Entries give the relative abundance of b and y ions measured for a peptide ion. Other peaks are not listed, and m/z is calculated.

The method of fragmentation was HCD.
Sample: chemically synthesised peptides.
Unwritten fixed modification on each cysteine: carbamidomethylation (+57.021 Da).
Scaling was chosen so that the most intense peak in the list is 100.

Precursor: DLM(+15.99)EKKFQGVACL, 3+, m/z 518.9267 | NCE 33
m/z 132.1019: 100 [y1+]
m/z 229.1183: 27 [b2+]
m/z 292.1326: 20 [y2+]
m/z 363.1697: 1 [y3+]
m/z 376.1537: 16 [b3+]
m/z 454.7310: 1 [b7++]
m/z 505.1963: 6 [b4+]
m/z 525.7919: 2 [y9++]
m/z 547.2710: 9 [b9++]
m/z 596.8052: 13 [b10++]
m/z 632.3237: 21 [b11++]
m/z 663.8309: 2 [y11++]
m/z 712.3391: 4 [b12++]
m/z 761.3862: 2 [b6+]
m/z 908.4546: 1 [b7+]
m/z 1036.5132: 4 [b8+]
m/z 1093.5347: 1 [b9+]

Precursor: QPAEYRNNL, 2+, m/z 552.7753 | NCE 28
m/z 132.1019: 16 [y1+]
m/z 487.2279: 52 [b8++]
m/z 488.7460: 15 [y8++]
m/z 516.2889: 33 [y4+]
m/z 679.3522: 100 [y5+]
m/z 808.3948: 23 [y6+]
m/z 879.4319: 88 [y7+]

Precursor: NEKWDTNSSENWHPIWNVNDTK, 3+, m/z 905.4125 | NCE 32
m/z 147.1128: 16 [y1+]
m/z 244.0928: 18 [b2+]
m/z 248.1605: 42 [y2+]
m/z 363.1874: 11 [y3+]
m/z 477.2303: 21 [y4+]
m/z 558.2671: 18 [b4+]
m/z 576.2988: 12 [y5+]
m/z 673.2940: 11 [b5+]
m/z 690.3417: 19 [y6+]
m/z 814.8398: 8 [b13++]
m/z 876.4210: 27 [y7+]
m/z 975.4166: 11 [b8+]
m/z 1021.4717: 8 [y17++]
m/z 1086.5579: 100 [y9+]
m/z 1223.6167: 17 [y10+]
m/z 1305.5342: 7 [b11+]
m/z 1491.6135: 12 [b12+]

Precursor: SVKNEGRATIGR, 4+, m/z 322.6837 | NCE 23
m/z 173.1159: 2 [y3++]
m/z 175.1190: 4 [y1+]
m/z 187.1077: 9 [b2+]
m/z 232.1404: 64 [y2+]
m/z 279.6477: 1 [b5++]
m/z 315.1700: 2 [b9+++]
m/z 337.2088: 1 [y6++]
m/z 345.2245: 8 [y3+]
m/z 365.7196: 42 [y7++]
m/z 367.8756: 100 [y10+++]
m/z 371.8719: 6 [b11+++]
m/z 386.2090: 4 [b7++]
m/z 400.8984: 51 [y11+++]
m/z 421.7276: 8 [b8++]
m/z 429.2456: 3 [b4+]
m/z 430.2408: 20 [y8++]
m/z 446.2722: 1 [y4+]
m/z 472.2514: 23 [b9++]
m/z 487.2623: 78 [y9++]
m/z 517.3093: 2 [y5+]
m/z 551.3098: 14 [y10++]
m/z 557.3042: 3 [b11++]

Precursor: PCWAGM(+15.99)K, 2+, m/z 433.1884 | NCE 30
m/z 147.1128: 80 [y1+]
m/z 258.0907: 89 [b2+]
m/z 294.1482: 16 [y2+]
m/z 351.1697: 46 [y3+]
m/z 384.6620: 16 [y6++]
m/z 422.2068: 51 [y4+]
m/z 444.1700: 20 [b3+]
m/z 572.2286: 18 [b5+]
m/z 608.2861: 98 [y5+]
m/z 768.3168: 100 [y6+]

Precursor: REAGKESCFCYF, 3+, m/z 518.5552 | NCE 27
m/z 166.0863: 100 [y1+]
m/z 286.1510: 5 [b2+]
m/z 329.1496: 20 [y2+]
m/z 357.1881: 7 [b3+]
m/z 379.6932: 1 [b7++]
m/z 414.2096: 8 [b4+]
m/z 459.7085: 25 [b8++]
m/z 489.1802: 1 [y3+]
m/z 533.2427: 34 [b9++]
m/z 613.2581: 70 [b10++]
m/z 671.3471: 7 [b6+]
m/z 694.7897: 31 [b11++]
m/z 758.3792: 4 [b7+]
m/z 918.4098: 3 [b8+]
m/z 1065.4781: 2 [b9+]

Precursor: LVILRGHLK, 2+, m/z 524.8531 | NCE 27
m/z 147.1128: 54 [y1+]
m/z 213.1598: 49 [b2+]
m/z 260.1969: 43 [y2+]
m/z 326.2438: 11 [b3+]
m/z 362.2348: 3 [y6++]
m/z 395.2583: 38 [b7++]
m/z 397.2558: 3 [y3+]
m/z 418.7769: 59 [y7++]
m/z 451.8004: 49 [b8++]
m/z 454.2773: 9 [y4+]
m/z 468.3111: 34 [y8++]
m/z 595.4290: 9 [b5+]
m/z 610.3784: 13 [y5+]
m/z 652.4504: 5 [b6+]
m/z 723.4624: 34 [y6+]
m/z 789.5094: 77 [b7+]
m/z 836.5465: 100 [y7+]
m/z 902.5934: 69 [b8+]
m/z 935.6149: 9 [y8+]

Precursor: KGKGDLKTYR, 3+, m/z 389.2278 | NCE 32
m/z 175.1190: 100 [y1+]
m/z 186.1237: 16 [b2+]
m/z 284.1661: 10 [y4++]
m/z 338.1823: 11 [y2+]
m/z 340.7081: 11 [y5++]
m/z 371.2401: 19 [b4+]
m/z 426.7323: 8 [y7++]
m/z 439.2299: 100 [y3+]
m/z 486.2671: 20 [b5+]
m/z 490.7798: 6 [y8++]
m/z 519.2905: 23 [y9++]
m/z 567.3250: 38 [y4+]
m/z 680.4090: 29 [y5+]
m/z 852.4574: 23 [y7+]